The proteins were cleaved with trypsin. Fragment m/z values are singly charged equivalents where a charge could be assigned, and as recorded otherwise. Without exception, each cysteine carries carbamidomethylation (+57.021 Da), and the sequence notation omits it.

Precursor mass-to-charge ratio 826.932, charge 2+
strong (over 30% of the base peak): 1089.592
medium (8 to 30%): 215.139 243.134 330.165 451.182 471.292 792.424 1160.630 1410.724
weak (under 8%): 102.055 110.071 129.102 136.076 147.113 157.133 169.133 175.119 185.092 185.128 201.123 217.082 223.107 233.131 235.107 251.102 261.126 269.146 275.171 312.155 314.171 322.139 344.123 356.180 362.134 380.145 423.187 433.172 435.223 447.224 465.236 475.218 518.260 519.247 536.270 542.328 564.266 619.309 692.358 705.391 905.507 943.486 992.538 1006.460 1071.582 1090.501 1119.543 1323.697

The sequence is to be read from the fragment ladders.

With a charge of 2+, the precursor at m/z 826.932 amounts to 1651.849 Da as a neutral molecule.

We read the y series from the C-terminus, starting from water plus a proton (19.018):
y1 147.113: +128.095 = K
y(n) 275.171: +128.058 = a gap (could be Q, or A + G, in either order)
y(n) 471.292: +196.121 = a gap (could be P + V, in either order)
y(n) 542.328: +71.036 = A
y(n) 705.391: +163.063 = Y
y(n) 792.424: +87.033 = S
y(n) 905.507: +113.083 = L/I
y(n) 992.538: +87.031 = S
y(n) 1089.592: +97.054 = P
y(n) 1160.630: +71.038 = A
y(n) 1323.697: +163.067 = Y
y(n) 1410.724: +87.027 = S
Beyond the last y ion, up to the whole peptide (MH+): 242.13 = a gap (could be E + L/I, or K + N, in either order)

b series, N-terminal residue first, counted from a proton (1.007):
b2 243.134: +242.127 = a gap (could be E + L/I, or K + N, in either order)
b3 330.165: +87.031 = S
b5 564.266: +234.101 = a gap (could be A + Y, or F + S, or H + P, in either order)

The steps fix [242.127 Da]SYAPSLSYA[196.121 Da][128.058 Da]K, where a mass stands for residues that they leave open. Each L may be isoleucine.

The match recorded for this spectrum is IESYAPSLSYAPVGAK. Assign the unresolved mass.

242.127: IE, 242.127 by calculation
196.121: PV, 196.121 by calculation
128.058: GA, 128.059 by calculation
Its calculated mass is 1651.846 Da, and the precursor gives 1651.849.

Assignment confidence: 0.99
Peak identities:
1089.59 y11
1160.63 y12
471.29 y5
243.13 b2
451.18 int(ESYA)
792.42 y8
1410.72 y14
215.14 a2
330.17 b3
542.33 y6
322.14 int(SYA)
362.13 int(ESY-H2O)
992.54 y10
312.16 b3-H2O
251.10 int(SY)
905.51 y9
1323.70 y13
380.15 int(ESY)
136.08 imm(Y)
475.22 b4-H2O
705.39 y7
536.27 a5
564.27 b5
223.11 int(SY-CO)
129.10 y1-H2O
147.11 y1
619.31 int(PSLSYA)
275.17 y3
435.22 int(LSYA)
217.08 int(ES)
201.12 y2-NH3
235.11 int(YA)
102.06 imm(E)
1071.58 y11-H2O
185.09 int(PS)